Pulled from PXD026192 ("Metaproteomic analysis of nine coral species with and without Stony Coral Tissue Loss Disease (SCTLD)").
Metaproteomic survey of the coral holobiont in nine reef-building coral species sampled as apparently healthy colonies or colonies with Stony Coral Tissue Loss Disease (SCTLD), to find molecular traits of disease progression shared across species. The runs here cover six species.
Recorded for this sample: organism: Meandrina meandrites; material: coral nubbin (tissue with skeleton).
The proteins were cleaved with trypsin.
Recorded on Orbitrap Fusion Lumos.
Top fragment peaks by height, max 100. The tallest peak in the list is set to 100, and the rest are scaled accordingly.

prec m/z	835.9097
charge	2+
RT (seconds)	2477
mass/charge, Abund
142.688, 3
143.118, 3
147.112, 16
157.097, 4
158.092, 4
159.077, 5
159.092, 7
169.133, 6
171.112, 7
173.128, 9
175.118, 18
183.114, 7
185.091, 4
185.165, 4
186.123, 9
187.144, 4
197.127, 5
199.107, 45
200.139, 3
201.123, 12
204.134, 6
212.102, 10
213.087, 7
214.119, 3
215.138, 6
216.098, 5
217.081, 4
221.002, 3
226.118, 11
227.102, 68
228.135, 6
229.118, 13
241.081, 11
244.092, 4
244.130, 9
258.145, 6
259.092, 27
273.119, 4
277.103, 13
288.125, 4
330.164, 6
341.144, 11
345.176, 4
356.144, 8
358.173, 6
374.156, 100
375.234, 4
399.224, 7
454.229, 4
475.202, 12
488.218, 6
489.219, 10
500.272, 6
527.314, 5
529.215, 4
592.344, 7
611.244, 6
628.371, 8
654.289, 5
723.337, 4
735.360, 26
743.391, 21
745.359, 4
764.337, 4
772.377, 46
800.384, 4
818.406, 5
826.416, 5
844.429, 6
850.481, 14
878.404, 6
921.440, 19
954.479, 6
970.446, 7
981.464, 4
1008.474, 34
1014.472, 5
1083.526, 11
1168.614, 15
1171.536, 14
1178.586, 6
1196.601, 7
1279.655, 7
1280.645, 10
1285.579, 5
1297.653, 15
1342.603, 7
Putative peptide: LGIDKTDPNELTPEE
Certainty: very strong
Modified residues: none
Formula: C71H115N17O29
Monoisotopic mass: 1669.8047 Da
Matched intensity: 33%
Backbone bonds with an ion: 10 of 14
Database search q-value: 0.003
Cleavage: one end was not made by the enzyme
Order taken from the database: L1-G2, I3-D4, P8-N9
Interpreted peaks: y2 277.103 | y3 374.156 | y4 475.202 | b2 171.112 | b4 399.224 | b5 527.314 | b6 628.371 | b7 743.391 | b9 954.479 | b10 1083.526 | b11 1196.601 | b12 1297.653 | y2-H2O 259.092 | y3-H2O 356.144 | b11-H2O 1178.586 | b12-H2O 1279.655 | b12-NH3 1280.645 | a2 143.118 | a11 1168.614 | int. PNE 341.144 | int. DKT 345.176 | int. PNEL 454.229